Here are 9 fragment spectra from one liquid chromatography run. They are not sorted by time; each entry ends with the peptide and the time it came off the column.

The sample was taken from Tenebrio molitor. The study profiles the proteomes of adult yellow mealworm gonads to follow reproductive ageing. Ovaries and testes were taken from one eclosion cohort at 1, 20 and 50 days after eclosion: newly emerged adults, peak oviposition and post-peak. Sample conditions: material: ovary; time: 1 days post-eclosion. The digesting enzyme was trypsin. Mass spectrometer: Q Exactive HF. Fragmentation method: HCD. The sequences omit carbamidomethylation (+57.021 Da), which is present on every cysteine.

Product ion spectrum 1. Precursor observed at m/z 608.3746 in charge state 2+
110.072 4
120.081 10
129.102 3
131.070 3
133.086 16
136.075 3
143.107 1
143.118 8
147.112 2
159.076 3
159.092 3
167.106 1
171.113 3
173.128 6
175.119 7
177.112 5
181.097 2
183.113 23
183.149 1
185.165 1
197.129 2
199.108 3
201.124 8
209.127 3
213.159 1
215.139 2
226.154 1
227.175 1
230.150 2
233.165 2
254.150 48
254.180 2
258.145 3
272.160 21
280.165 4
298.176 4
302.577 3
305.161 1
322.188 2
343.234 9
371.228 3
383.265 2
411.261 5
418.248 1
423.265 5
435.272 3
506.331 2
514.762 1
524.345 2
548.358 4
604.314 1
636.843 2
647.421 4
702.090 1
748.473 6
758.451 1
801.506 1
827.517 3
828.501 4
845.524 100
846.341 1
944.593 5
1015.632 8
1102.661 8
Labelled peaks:
845.524 y(7)
254.150 b(3)-H2O
183.113 b(2)-H2O
272.160 b(3)
120.081 imm. F
343.234 a(4)
1015.632 y(9)
143.118 internal AV-CO
201.124 b(2)
1102.661 y(10)
175.119 y(1)
748.473 y(6)
173.128 a(2)
411.261 internal PTVL
944.593 y(8)
423.265 y(7)²⁺
647.421 y(5)
828.501 y(7)-NH3
548.358 y(4)
298.176 internal VPT
280.165 internal VPT-H2O
159.076 internal SA
827.517 y(7)-H2O
199.108 internal PT
435.272 y(3)
171.113 internal AV
371.228 b(4)
258.145 internal SAV
197.129 internal VP
322.188 y(2)
524.345 internal PTVLL
181.097 internal PT-H2O
305.161 y(2)-NH3
227.175 internal LL
213.159 internal VL
418.248 y(3)-NH3
185.165 internal VL-CO
Match: ISAVPTVLLFR
Match probability: 99%
Retention time: 106.6 min

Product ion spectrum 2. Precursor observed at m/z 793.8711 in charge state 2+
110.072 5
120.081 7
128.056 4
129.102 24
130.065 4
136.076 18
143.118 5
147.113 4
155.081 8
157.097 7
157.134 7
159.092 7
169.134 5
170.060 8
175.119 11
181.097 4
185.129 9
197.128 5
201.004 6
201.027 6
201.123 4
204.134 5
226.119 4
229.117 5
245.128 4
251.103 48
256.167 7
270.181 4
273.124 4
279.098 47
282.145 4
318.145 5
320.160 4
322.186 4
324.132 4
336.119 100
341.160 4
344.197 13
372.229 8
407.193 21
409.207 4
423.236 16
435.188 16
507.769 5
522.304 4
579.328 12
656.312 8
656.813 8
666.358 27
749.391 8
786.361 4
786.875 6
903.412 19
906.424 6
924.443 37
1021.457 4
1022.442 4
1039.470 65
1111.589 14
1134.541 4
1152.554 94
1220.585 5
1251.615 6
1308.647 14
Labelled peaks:
336.119 b(3)
1152.554 y(10)
1039.470 y(9)
251.103 a(2)
279.098 b(2)
924.443 y(8)
666.358 y(6)
129.102 internal GV-CO
407.193 a(4)
136.076 imm. Y
423.236 y(3)
435.188 b(4)
1308.647 y(12)
579.328 y(5)
175.119 y(1)
120.081 imm. F
157.097 internal GV
906.424 y(8)-H2O
1251.615 y(11)
229.117 internal LD
1021.457 y(9)-H2O
522.304 y(4)
1022.442 y(9)-NH3
270.181 internal GVL
322.186 y(2)
320.160 internal YGV
1134.541 y(10)-H2O
201.123 internal VT
Match: DYGVLDEESGVTFR
Match probability: 99%
Retention time: 98.0 min

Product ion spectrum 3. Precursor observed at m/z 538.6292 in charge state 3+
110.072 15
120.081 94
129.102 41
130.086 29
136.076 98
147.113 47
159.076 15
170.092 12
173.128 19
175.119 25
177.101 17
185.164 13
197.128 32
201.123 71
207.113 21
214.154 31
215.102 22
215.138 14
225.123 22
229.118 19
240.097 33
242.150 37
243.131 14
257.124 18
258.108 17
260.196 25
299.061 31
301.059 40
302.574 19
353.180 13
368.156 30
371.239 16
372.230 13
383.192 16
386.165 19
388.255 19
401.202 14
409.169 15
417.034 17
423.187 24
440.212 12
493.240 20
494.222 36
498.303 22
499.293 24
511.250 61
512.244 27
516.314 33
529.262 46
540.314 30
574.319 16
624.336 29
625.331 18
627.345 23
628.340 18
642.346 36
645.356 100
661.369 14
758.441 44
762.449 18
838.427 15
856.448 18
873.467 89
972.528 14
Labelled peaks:
645.356 y(5)
873.467 y(7)
201.123 internal DI-CO
511.250 b(5)-H2O
147.113 y(1)
529.262 b(5)
758.441 y(6)
129.102 y(1)-H2O
242.150 b(2)
642.346 b(6)
240.097 internal EQ-H2O
516.314 y(4)
214.154 a(2)
368.156 internal EQQ-H2O
624.336 b(6)-H2O
130.086 y(1)-NH3
260.196 y(2)
627.345 y(5)-H2O
498.303 y(4)-H2O
225.123 b(2)-NH3
215.102 internal VD
388.255 y(3)
229.118 internal DI
386.165 internal EQQ
856.448 b(8)
257.124 internal QQ
258.108 internal EQ
159.076 internal SA
838.427 b(8)-H2O
972.528 y(8)
401.202 internal IESA
353.180 b(3)-H2O
440.212 b(4)-H2O
Match: QIESALVDIEQQLK
Match probability: 99%
Retention time: 107.0 min

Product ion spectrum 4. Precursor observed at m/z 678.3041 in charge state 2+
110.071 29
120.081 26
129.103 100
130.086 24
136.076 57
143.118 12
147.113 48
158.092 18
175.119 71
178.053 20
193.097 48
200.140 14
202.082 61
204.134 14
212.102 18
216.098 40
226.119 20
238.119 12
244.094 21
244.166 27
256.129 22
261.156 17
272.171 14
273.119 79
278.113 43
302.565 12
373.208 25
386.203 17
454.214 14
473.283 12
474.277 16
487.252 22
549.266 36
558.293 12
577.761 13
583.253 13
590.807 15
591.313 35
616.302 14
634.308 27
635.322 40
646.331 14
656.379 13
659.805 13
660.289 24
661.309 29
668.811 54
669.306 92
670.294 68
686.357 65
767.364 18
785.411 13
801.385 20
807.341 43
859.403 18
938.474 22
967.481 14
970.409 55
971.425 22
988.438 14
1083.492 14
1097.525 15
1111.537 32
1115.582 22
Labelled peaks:
129.103 y(1)-H2O
669.306 p-H2O²⁺
273.119 b(3)
202.082 b(2)
136.076 imm. Y
970.409 y(7)
147.113 y(1)
807.341 y(6)
549.266 b(5)
110.071 imm. H
120.081 imm. F
130.086 y(1)-NH3
386.203 b(4)
454.214 y(3)
1083.492 y(8)
583.253 y(4)
Match: SNALYHSECFK
Match probability: 99%
Retention time: 31.3 min

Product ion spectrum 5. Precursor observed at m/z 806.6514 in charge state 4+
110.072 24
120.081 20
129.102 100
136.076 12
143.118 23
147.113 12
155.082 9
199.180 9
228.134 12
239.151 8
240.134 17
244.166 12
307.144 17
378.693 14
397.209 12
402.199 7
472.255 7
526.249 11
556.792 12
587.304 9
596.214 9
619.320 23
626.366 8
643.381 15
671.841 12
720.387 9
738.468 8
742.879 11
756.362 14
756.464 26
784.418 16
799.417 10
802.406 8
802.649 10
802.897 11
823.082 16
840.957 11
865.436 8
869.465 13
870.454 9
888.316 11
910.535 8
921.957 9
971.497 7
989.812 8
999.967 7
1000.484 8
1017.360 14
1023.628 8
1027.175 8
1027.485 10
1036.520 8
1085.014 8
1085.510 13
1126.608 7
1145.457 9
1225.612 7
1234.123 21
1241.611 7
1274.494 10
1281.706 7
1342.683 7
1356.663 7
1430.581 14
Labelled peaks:
129.102 y(1)-H2O
110.072 imm. H
120.081 b(2)-H2O²⁺
240.134 b(2)-NH3
307.144 y(2)
784.418 b(14)²⁺
1430.581 y(11)
1017.360 y(7)
1085.510 y(18)²⁺ 13C
556.792 b(10)²⁺
136.076 imm. Y
147.113 y(1)
888.316 y(6)
840.957 b(15)²⁺
1274.494 y(9)
1145.457 y(8)
720.387 b(13)²⁺
596.214 y(4)
1085.014 y(18)²⁺
989.812 y(25)³⁺
239.151 b(2)-H2O
802.406 p-NH3⁴⁺
999.967 y(16)²⁺
Match: KQFVQVTSHGIVDQLLGVEKEYECECK
Match probability: 99%
Retention time: 104.3 min

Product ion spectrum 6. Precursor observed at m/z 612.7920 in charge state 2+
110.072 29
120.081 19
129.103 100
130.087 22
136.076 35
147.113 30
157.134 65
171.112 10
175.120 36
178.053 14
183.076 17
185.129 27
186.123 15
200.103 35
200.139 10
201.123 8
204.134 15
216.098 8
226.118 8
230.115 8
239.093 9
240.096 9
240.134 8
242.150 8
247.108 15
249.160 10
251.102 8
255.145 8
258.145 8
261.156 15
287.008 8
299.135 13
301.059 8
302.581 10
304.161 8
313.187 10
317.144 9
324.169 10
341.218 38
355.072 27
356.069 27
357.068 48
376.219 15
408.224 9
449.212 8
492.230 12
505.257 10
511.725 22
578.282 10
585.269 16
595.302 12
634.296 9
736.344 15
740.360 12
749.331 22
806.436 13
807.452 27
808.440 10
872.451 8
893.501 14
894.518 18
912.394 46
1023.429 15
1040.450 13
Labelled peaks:
129.103 y(1)-H2O
157.134 a(2)
912.394 y(7)
136.076 imm. Y
147.113 y(1)
185.129 b(2)
130.087 y(1)-NH3
511.725 y(8)-H2O²⁺
749.331 y(6)
1023.429 y(8)-NH3
376.219 y(3)
1040.450 y(8)
313.187 b(3)
505.257 y(4)
258.145 y(2)-NH3
Match: ALQYDEETQK
Match probability: 99%
Retention time: 23.0 min

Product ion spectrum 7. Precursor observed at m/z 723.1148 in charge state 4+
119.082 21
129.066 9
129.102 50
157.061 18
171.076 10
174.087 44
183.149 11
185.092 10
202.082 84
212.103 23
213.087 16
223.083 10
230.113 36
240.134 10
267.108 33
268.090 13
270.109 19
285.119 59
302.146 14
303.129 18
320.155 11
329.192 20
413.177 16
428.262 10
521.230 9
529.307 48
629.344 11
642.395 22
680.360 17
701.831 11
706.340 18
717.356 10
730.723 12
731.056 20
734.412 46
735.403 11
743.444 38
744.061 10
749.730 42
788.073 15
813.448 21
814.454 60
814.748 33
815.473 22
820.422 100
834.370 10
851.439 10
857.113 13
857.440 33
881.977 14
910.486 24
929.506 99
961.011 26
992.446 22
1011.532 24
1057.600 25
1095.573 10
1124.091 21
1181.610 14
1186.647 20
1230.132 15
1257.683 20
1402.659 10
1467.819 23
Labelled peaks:
820.422 y(25)³⁺
929.506 y(9)
202.082 b(2)
285.119 b(3)-H2O
529.307 y(5)
734.412 y(14)²⁺
174.087 a(2)
749.730 y(23)³⁺
743.444 y(7)
230.113 internal TQ
961.011 y(19)²⁺
1057.600 y(10)
1011.532 y(20)²⁺
910.486 y(18)²⁺
1467.819 y(14)
212.103 internal TQ-H2O
642.395 y(6)
813.448 y(16)²⁺
1124.091 y(23)²⁺
1257.683 y(12)
1186.647 y(11)
329.192 y(3)
731.056 y(22)³⁺ 13C
270.109 internal PDG
303.129 b(3)
413.177 b(4)-H2O
213.087 internal PD
788.073 y(24)³⁺
1230.132 y(25)²⁺
1181.610 y(24)²⁺
881.977 y(17)²⁺
730.723 y(22)³⁺
629.344 y(12)²⁺
1095.573 y(22)²⁺
428.262 y(4)
185.092 internal PD-CO
Match: NSTQPDGPATTGHGTPIAEKDATLTVGPR
Match probability: 99%
Retention time: 60.1 min

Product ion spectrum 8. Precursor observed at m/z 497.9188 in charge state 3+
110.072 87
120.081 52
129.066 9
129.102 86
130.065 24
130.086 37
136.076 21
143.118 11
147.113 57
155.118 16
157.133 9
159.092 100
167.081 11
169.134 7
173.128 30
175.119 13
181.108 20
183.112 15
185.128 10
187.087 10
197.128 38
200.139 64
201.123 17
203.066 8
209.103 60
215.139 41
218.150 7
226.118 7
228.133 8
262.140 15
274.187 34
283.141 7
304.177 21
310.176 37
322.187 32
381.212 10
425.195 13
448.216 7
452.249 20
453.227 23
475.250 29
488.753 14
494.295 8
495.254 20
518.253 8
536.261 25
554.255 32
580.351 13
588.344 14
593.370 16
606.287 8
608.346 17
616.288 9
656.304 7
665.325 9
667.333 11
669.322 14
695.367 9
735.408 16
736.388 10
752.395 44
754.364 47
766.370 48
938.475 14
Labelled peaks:
159.092 imm. W
110.072 imm. H
129.102 y(1)-H2O
200.139 y(2)-H2O
209.103 b(2)
147.113 y(1)
120.081 imm. F
752.395 y(7)
130.086 y(1)-NH3
322.187 b(3)
536.261 b(5)-H2O
453.227 b(4)
304.177 b(3)-H2O
452.249 y(4)
181.108 a(2)
201.123 y(2)-NH3
938.475 y(8)
580.351 y(5)
185.128 internal AL
157.133 internal AL-CO
695.367 y(6)
448.216 internal GDKF
218.150 y(2)
Match: HALMTWGDKFSAK
Match probability: 99%
Retention time: 55.6 min

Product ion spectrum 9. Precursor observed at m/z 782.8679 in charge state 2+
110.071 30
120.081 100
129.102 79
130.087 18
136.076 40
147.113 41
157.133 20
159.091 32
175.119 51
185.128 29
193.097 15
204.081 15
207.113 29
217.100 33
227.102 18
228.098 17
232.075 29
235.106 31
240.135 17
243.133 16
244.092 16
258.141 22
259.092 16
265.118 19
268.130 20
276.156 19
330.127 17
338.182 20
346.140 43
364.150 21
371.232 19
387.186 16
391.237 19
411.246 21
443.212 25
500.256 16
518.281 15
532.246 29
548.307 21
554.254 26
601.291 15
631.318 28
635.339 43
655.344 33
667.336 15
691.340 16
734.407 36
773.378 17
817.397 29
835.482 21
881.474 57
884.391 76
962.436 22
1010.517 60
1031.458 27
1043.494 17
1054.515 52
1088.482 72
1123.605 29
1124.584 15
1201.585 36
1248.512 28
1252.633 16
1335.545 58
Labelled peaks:
120.081 imm. F
129.102 y(1)-H2O
1054.515 y(9)
346.140 b(3)-H2O
147.113 y(1)
1201.585 y(10)
655.344 y(5)
217.100 b(2)-H2O
235.106 b(2)
110.071 imm. H
207.113 a(2)
258.141 y(2)-H2O
364.150 b(3)
276.156 y(2)
130.087 y(1)-NH3
387.186 y(3)-H2O
601.291 y(10)²⁺
518.281 y(4)
Match: FSEFGDVQHLEEK
Match probability: 99%
Likely interfering peptide: IAEELEFVSHHVR (2+, m/z 783.41): y(1) 175.119, b(2) 185.128, y(3) 411.246, b(4) 443.212, y(4) 548.307, y(5) 635.339, y(6) 734.407, y(7) 881.474, y(8) 1010.517, y(9) 1123.605
Retention time: 66.6 min